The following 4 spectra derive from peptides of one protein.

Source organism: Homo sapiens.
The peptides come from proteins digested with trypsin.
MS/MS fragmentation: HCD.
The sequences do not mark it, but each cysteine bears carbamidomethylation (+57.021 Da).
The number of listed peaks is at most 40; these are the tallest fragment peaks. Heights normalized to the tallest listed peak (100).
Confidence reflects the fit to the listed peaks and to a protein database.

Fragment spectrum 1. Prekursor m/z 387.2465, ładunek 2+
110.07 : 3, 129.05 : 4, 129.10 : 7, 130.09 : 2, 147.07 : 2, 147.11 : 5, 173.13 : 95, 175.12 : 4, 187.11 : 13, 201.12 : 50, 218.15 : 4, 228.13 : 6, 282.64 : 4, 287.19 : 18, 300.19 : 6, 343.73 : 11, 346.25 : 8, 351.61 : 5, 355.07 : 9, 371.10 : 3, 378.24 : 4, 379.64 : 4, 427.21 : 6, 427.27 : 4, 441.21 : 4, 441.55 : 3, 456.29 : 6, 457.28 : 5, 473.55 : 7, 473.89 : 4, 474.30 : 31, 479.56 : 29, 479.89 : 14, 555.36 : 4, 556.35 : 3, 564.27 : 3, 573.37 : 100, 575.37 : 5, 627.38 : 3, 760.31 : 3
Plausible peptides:
#1 SLVQKAK 99%
Assigned peaks:
147.11  y1
218.15  y2
346.25  y3
474.30  y4
573.37  y5
287.19  y5²⁺
343.73  y6²⁺
201.12  b2
300.19  b3
627.38  b6
129.10  y1-H2O
130.09  y1-NH3
456.29  y4-H2O
457.28  y4-NH3
173.13  a2
378.24  precursor-H2O²⁺
228.13  internal-VQ
427.27  internal-VQKA

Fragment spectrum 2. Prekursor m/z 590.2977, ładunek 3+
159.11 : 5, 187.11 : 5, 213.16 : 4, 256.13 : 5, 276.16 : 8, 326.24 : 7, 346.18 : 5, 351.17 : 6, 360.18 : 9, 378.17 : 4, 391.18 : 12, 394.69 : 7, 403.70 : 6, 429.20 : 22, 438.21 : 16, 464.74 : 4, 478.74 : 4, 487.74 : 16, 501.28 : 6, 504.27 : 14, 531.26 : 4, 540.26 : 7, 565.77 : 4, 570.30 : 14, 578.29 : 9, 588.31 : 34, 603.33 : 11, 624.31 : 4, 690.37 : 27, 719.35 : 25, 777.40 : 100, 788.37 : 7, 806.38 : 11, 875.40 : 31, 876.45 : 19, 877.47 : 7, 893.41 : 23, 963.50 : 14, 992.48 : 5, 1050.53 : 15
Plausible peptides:
#1 RGSISSMSSVSSVLDEK 99%
Assigned peaks:
276.16  y2
391.18  y3
504.27  y4
603.33  y5
690.37  y6
777.40  y7
963.50  y9
1050.53  y10
501.28  b5
588.31  b6
719.35  b7
360.18  b7²⁺
806.38  b8
403.70  b8²⁺
893.41  b9
992.48  b10
540.26  b11²⁺
570.30  b6-H2O
351.17  b7-H2O²⁺
788.37  b8-H2O
394.69  b8-H2O²⁺
875.40  b9-H2O
438.21  b9-H2O²⁺
487.74  b10-H2O²⁺
531.26  b11-H2O²⁺
624.31  b13-H2O²⁺
159.11  internal-SV-CO
187.11  internal-SV
213.16  internal-VL

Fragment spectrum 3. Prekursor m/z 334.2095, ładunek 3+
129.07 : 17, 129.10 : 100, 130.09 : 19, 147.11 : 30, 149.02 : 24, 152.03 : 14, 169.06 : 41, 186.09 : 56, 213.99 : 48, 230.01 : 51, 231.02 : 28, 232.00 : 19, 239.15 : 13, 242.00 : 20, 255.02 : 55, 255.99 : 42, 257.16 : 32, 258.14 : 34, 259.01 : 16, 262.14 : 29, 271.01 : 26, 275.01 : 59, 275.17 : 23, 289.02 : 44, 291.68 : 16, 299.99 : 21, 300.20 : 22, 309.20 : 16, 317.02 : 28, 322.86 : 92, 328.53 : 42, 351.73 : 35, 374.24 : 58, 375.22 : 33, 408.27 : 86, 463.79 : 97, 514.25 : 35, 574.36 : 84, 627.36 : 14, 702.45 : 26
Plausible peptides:
#1 GQIKSLVQK 99%
Assigned peaks:
147.11  y1
275.17  y2
374.24  y3
574.36  y5
702.45  y6
351.73  y6²⁺
408.27  y7²⁺
186.09  b2
129.10  y1-H2O
130.09  y1-NH3
257.16  y2-H2O
258.14  y2-NH3
463.79  y8-NH3²⁺
169.06  b2-NH3
328.53  precursor-NH3³⁺

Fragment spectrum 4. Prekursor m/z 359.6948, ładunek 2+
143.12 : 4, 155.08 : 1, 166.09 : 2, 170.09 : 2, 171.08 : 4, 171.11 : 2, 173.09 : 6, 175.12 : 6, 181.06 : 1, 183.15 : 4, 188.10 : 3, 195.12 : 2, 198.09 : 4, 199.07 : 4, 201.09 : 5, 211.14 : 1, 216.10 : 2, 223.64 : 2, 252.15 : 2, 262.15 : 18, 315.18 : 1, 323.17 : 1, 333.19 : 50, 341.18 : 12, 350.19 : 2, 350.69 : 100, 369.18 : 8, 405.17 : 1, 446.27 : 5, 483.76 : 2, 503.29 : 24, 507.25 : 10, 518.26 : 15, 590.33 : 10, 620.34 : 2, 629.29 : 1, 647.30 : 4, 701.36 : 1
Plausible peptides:
#1 QSGLASR 99%
Assigned peaks:
175.12  y1
262.15  y2
333.19  y3
446.27  y4
223.64  y4²⁺
503.29  y5
252.15  y5²⁺
590.33  y6
216.10  b2
315.18  y3-H2O
198.09  b2-H2O
199.07  b2-NH3
369.18  b4-NH3
188.10  a2
350.69  precursor-H2O²⁺
143.12  internal-GL-CO
171.11  internal-GL

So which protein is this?
Rabenosyn-5 (RBSN, Q9H1K0).

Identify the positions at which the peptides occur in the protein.
GQIKSLVQK (46-54), SLVQKAK (50-56), RGSISSMSSVSSVLDEK (228-244), QSGLASR (415-421).

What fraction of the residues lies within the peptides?
The peptides cover 35 of the 784 residues, i.e. 4%.